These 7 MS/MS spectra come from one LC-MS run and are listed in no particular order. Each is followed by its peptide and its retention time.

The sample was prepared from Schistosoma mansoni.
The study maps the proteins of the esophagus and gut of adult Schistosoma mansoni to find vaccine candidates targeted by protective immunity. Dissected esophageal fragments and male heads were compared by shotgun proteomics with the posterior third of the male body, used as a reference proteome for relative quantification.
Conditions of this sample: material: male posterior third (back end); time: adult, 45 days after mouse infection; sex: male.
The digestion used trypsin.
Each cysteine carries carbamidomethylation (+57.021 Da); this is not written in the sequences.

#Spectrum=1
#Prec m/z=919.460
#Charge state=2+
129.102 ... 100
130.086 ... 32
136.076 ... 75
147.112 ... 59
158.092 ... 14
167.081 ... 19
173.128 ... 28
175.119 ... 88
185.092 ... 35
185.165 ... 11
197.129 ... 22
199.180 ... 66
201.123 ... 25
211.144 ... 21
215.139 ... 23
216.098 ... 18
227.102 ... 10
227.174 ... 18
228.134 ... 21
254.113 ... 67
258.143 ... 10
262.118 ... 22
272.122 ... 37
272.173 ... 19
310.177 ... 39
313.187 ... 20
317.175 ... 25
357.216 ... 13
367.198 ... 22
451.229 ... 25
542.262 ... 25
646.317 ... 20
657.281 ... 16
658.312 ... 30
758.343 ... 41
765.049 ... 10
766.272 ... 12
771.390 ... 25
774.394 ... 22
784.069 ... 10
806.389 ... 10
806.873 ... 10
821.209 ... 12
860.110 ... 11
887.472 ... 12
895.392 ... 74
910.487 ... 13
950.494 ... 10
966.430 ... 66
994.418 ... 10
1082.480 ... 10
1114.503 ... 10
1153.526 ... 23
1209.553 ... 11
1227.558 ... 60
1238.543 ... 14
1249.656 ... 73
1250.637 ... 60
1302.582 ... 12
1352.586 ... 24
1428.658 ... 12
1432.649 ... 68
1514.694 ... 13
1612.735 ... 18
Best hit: LIPSSINFAHTDTMYK (confidence 99%)
Peaks accounted for: y1-18 = 129.102, imm(Y) = 136.076, y7 = 895.392, internal PSS-18 = 254.113, a2 = 199.180, y8 = 966.430, y10 = 1227.558, y1 = 147.112, y6 = 758.343, y2 = 310.177, internal PSS = 272.122, y1-17 = 130.086, y4 = 542.262, internal PSSINF = 646.317, b2 = 227.174, y5 = 657.281, y13 = 1514.694, y10-18 = 1209.553, y14^2 = 806.389
tR = 104.7 min

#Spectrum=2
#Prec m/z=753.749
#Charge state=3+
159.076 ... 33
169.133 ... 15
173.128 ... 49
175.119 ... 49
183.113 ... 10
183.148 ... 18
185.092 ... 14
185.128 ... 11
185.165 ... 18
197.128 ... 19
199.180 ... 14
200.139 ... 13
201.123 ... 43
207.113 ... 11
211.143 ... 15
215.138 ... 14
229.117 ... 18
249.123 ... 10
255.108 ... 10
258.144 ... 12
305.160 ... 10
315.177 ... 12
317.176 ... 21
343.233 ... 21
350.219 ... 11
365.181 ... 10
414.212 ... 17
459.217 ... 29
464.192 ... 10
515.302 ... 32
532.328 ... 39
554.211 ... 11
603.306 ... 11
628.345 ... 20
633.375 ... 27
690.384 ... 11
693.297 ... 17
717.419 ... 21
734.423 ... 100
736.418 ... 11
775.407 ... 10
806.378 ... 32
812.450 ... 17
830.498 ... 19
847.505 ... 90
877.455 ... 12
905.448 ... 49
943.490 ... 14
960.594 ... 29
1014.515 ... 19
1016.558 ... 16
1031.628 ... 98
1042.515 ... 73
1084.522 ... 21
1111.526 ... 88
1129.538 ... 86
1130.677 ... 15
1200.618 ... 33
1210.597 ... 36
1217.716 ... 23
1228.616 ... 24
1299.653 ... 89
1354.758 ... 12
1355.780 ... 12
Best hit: TGAYYHLVHSVALLTTPLFR (confidence 99%)
Peaks accounted for: y6 = 734.423, y9 = 1031.628, y7 = 847.505, b12 = 1299.653, b10-18 = 1111.526, b10 = 1129.538, b9 = 1042.515, b8 = 905.448, y1 = 175.119, y4 = 532.328, b11-18 = 1210.597, a11 = 1200.618, b2 = 159.076, b7 = 806.378, y4-17 = 515.302, y8 = 960.594, y5 = 633.375, b11 = 1228.616, y11 = 1217.716, a9 = 1014.515, internal LT-18 = 197.128, internal PL-28 = 183.148, internal YHL = 414.212, b6 = 693.297, y10 = 1130.677, internal PL = 211.143, internal LT = 215.138, a8 = 877.455, internal SVA = 258.144, y12 = 1354.758, internal AL = 185.128, internal HLV = 350.219, y2-17 = 305.160, internal YYH = 464.192
tR = 169.7 min

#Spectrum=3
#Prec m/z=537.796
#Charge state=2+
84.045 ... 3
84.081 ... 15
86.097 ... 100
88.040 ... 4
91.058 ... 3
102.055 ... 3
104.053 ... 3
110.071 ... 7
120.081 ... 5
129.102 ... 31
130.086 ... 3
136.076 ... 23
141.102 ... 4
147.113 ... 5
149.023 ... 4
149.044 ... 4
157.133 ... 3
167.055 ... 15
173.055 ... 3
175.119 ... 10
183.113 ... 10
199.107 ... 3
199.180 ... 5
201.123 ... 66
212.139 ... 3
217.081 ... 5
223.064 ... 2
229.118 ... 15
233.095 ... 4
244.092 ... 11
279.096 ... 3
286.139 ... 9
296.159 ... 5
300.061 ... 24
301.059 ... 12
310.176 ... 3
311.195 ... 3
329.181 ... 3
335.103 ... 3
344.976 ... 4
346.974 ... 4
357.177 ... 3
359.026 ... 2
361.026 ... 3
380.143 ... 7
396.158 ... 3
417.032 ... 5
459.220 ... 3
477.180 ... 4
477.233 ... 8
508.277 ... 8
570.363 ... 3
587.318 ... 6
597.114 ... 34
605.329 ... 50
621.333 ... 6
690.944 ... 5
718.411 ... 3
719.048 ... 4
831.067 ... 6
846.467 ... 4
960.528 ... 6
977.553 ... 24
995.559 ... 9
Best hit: IDGALPPTYK (confidence 99%)
Peaks accounted for: imm(L/I) = 86.097, a2 = 201.123, y5 = 605.329, y1-18 = 129.102, imm(Y) = 136.076, b2 = 229.118, imm(K-17) = 84.081, internal DGA = 244.092, b3 = 286.139, y4 = 508.277, y5-18 = 587.318, y1 = 147.113, internal PPT = 296.159, imm(D) = 88.040, y8 = 846.467, y1-17 = 130.086, b4 = 357.177, y6 = 718.411, internal DG = 173.055, internal PPTY = 459.220, y2 = 310.176, a4 = 329.181, internal PT = 199.107
tR = 55.5 min

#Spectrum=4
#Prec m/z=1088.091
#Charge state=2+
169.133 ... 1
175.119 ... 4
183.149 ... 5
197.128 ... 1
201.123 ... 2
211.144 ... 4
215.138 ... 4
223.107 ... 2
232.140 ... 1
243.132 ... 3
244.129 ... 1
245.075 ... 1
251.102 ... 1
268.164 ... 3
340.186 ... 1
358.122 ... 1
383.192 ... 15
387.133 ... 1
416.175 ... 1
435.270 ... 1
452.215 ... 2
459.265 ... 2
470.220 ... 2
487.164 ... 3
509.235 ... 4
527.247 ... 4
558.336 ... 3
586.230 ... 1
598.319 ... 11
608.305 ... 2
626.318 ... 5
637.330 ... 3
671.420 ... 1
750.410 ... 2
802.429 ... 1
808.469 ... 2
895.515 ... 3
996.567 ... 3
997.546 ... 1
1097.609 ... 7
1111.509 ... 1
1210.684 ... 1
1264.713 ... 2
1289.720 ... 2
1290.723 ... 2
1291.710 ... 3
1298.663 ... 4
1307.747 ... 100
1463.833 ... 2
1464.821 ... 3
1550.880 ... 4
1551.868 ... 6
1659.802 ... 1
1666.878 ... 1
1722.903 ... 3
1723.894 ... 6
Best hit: ELPLGDSGVPITTSHIVNIGR (confidence 99%)
Peaks accounted for: y12 = 1307.747, internal PLGD = 383.192, y10 = 1097.609, internal LP-28 = 183.149, internal LP = 211.144, y1 = 175.119, y15 = 1550.880, a2 = 215.138, internal PLGDSG = 527.247, y5 = 558.336, y9 = 996.567, y8 = 895.515, internal PLG = 268.164, b2 = 243.132, y17 = 1722.903, internal PITTSH = 637.330, y4 = 459.265, y12-17 = 1290.723, y7 = 808.469, y14 = 1463.833, y12-18 = 1289.720, y6 = 671.420, b3 = 340.186, y2 = 232.140, internal VP = 197.128, y11 = 1210.684, internal SGV = 244.129, internal VP-28 = 169.133
tR = 131.3 min

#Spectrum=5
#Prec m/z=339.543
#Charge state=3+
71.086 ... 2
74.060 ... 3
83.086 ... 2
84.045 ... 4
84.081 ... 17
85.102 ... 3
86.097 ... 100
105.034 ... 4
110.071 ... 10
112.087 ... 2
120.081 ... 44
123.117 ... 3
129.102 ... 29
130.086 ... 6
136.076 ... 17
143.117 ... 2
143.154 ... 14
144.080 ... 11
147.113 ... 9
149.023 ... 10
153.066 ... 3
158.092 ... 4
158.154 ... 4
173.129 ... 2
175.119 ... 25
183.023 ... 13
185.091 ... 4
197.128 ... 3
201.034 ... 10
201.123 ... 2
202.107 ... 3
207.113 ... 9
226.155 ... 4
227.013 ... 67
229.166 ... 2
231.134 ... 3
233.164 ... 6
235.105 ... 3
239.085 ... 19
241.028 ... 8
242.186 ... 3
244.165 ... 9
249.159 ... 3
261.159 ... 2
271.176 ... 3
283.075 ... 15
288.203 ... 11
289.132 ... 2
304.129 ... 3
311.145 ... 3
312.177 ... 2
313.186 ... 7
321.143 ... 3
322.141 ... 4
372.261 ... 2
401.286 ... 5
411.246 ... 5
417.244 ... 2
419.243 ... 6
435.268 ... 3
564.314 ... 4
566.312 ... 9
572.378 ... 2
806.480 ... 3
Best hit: LPSFSLKPK (confidence 98%)
Peaks accounted for: imm(L/I) = 86.097, imm(F) = 120.081, y1-18 = 129.102, imm(K-17) = 84.081, y1 = 147.113, y2 = 244.165, y1-17 = 130.086, internal SFS = 322.141, y2-18 = 226.155, y7 = 806.480, internal SFS-18 = 304.129, y1^2 = 74.060, y5 = 572.378, y3 = 372.261
tR = 61.9 min

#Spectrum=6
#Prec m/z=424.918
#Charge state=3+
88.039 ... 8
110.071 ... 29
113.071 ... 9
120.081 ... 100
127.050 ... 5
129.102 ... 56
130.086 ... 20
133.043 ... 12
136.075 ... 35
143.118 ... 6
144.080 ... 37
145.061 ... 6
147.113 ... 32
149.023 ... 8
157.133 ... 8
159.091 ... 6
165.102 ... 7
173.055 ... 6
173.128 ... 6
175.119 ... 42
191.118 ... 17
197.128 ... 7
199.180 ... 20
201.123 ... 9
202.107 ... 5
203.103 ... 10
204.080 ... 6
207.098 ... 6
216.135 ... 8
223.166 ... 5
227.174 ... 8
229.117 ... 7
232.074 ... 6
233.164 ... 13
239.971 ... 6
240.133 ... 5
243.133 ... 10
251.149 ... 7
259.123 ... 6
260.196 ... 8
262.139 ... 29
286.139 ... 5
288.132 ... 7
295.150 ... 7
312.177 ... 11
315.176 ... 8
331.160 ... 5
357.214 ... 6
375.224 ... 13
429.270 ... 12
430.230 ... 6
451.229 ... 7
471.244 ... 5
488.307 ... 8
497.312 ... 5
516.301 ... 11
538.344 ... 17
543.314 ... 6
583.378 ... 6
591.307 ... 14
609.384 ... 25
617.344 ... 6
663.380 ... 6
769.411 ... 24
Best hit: VSKDILELIDK (confidence 99%)
Peaks accounted for: y1-18 = 129.102, y1 = 147.113, y2 = 262.139, y1-17 = 130.086, y3 = 375.224, imm(D) = 88.039, y4 = 488.307, y5 = 617.344, b4 = 430.230, y3-18 = 357.214, b5 = 543.314
tR = 106.4 min

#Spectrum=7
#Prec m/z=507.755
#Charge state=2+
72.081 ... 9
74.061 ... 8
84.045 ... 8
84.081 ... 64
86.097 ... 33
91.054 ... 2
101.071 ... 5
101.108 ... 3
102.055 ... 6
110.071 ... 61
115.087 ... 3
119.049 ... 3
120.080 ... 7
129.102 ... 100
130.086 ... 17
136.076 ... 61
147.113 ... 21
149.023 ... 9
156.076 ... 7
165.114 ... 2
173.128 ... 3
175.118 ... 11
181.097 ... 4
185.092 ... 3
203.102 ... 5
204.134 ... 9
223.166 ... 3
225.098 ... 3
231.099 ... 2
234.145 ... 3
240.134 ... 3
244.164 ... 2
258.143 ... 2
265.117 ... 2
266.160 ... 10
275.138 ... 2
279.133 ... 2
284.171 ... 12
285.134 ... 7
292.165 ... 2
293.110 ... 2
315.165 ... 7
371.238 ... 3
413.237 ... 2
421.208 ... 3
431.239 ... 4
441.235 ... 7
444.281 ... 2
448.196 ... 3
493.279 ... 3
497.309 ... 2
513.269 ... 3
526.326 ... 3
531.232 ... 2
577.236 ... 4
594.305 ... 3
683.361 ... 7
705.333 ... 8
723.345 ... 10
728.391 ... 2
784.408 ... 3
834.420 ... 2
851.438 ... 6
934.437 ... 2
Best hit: YKEYFHK (confidence 99%)
Peaks accounted for: y1-18 = 129.102, imm(K-17) = 84.081, imm(H) = 110.071, imm(Y) = 136.076, y1 = 147.113, y1-17 = 130.086, y2 = 284.171, y2-18 = 266.160, y5 = 723.345, imm(E-18) = 84.045, y5-18 = 705.333, imm(F) = 120.080, imm(E) = 102.055, y6 = 851.438, y3 = 431.239, internal EYFH = 577.236, imm(K) = 101.108, y4 = 594.305, b3 = 421.208, internal YFH = 448.196, y6-17 = 834.420, b2-17 = 275.138, b2 = 292.165
tR = 17.8 min